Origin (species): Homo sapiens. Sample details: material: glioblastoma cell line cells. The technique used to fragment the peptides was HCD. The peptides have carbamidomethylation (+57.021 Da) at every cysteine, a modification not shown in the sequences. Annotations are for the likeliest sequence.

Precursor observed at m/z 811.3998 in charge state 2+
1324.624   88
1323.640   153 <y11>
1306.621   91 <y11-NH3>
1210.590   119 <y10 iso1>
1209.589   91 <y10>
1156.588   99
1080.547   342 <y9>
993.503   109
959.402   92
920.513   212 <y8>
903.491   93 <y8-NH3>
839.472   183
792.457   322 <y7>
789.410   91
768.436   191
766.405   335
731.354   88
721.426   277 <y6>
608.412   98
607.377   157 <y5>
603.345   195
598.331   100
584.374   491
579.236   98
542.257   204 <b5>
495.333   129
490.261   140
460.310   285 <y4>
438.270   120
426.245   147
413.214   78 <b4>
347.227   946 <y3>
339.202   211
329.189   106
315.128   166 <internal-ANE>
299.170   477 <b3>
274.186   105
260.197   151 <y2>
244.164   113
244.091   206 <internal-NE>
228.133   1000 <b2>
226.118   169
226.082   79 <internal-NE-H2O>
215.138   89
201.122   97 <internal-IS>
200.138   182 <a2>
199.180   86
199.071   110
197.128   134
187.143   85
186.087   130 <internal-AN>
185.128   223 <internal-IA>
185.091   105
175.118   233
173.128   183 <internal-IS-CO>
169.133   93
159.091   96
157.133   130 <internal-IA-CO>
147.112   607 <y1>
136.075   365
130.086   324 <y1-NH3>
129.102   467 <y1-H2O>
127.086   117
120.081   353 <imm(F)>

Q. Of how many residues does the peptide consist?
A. It has 14 residues.

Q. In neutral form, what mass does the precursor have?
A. Subtract 1.00728 from the m/z and multiply the result by 2: 1620.785 Da.

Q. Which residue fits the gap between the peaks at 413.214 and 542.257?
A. The two peaks differ by 129.043; this matches glutamate (E), residue mass 129.043.

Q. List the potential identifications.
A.
1) (carb)-AIANECQANFISIK	almost certain